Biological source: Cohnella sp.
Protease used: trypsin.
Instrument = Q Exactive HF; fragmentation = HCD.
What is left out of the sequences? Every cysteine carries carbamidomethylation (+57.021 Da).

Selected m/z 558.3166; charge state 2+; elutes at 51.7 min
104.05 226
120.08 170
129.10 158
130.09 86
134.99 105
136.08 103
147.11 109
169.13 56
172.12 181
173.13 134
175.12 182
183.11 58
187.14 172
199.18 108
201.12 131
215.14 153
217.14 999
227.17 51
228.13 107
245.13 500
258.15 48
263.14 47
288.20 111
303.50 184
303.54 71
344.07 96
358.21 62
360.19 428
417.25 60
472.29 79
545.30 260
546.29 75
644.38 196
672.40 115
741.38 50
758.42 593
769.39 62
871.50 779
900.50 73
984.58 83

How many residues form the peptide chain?
It contains 9 residues.

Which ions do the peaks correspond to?
217.14 (a2), 871.50 (y7), 758.42 (y6), 245.13 (b2), 545.30 (y4), 104.05 (imm M), 644.38 (y5), 175.12 (y1), 288.20 (y2), 199.18 (internal-LL-CO), 228.13 (internal-LN), 984.58 (y8), 358.21 (b3), 417.25 (y3), 227.17 (internal-LL), 741.38 (y6-NH3)

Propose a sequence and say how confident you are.
* MLLNVQELR [confident]